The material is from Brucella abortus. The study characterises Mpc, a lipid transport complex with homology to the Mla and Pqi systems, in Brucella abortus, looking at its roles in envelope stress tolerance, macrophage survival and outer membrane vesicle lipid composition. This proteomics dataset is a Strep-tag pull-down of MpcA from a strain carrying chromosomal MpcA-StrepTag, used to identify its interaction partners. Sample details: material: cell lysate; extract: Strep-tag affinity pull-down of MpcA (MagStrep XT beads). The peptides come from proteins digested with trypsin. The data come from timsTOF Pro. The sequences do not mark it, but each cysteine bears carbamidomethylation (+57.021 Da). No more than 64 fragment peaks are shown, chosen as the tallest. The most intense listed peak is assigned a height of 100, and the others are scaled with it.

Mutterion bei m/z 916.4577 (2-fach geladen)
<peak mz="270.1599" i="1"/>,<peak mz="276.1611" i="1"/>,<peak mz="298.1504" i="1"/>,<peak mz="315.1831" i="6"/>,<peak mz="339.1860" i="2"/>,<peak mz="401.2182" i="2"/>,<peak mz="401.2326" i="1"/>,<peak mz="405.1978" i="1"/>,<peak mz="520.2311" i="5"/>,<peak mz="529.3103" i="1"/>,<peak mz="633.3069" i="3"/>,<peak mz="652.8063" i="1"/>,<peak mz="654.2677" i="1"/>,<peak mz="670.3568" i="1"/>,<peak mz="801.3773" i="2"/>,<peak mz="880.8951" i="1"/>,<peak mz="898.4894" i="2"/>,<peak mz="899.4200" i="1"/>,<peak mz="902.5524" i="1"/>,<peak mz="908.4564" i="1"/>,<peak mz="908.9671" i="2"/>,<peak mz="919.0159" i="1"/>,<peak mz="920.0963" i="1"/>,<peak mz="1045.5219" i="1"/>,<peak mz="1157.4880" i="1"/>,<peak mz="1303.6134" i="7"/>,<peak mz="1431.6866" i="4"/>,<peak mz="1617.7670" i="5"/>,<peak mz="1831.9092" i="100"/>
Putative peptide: TIWKPQTNTELDEEK, 0.90
Precursor error: +0.5 ppm; Share of listed intensity explained: 81%; Cleavages seen: 6 of 14; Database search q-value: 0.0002; Protein match: Probable transcriptional regulatory protein BruAb1_1702 (BruAb1_1702, Q57BG3); Location: 198-212; Order not shown by the fragments: T1-I2, P5-E10, E13-K15
Interpreted peaks: {"b3": 401.2182, "y3": 405.1978, "y4": 520.2311, "b4": 529.3103, "y5": 633.3069, "y11": 1303.6134, "y12": 1431.6866, "y13": 1617.7670, "prec": 1831.9092}